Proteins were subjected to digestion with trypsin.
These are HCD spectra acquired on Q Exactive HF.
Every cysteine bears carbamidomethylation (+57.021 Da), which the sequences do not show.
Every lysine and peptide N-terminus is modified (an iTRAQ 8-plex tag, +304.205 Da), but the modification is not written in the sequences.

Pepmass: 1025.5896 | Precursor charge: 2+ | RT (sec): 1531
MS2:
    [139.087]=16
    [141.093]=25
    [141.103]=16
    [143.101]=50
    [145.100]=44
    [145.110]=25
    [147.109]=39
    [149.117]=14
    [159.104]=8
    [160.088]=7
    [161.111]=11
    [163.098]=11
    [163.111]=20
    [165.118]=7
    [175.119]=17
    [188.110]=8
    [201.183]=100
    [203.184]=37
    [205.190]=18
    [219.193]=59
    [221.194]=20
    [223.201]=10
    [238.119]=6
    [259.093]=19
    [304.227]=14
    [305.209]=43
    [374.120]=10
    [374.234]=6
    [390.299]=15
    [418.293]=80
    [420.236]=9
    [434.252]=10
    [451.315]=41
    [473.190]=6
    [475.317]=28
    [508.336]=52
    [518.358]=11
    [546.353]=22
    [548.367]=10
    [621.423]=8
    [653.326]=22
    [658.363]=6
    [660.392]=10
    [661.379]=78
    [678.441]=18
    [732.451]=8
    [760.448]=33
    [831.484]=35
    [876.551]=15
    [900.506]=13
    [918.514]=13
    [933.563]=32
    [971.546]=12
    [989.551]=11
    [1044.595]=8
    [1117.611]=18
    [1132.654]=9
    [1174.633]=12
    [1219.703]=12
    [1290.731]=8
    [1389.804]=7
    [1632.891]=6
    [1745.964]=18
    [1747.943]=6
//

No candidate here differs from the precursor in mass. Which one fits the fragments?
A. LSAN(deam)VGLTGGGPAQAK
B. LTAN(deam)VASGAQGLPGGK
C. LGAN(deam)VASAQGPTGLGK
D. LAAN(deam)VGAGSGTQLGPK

C.

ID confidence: 99%
Marked peaks: [(305.209, "whole tag"), (390.299, "a1"), (418.293, "b1"), (451.315, "y1"), (475.317, "b2"), (508.336, "y2"), (518.358, "a3"), (546.353, "b3"), (621.423, "y3"), (661.379, "b4"), (678.441, "y4"), (732.451, "a5"), (760.448, "b5"), (831.484, "b6"), (876.551, "y6"), (900.506, "b7-H2O"), (918.514, "b7"), (933.563, "y7"), (971.546, "b8-H2O"), (989.551, "b8"), (1044.595, "y8-NH3"), (1117.611, "b9"), (1132.654, "y9"), (1174.633, "b10"), (1219.703, "y10"), (1290.731, "y11"), (1389.804, "y12"), (1632.891, "y15")]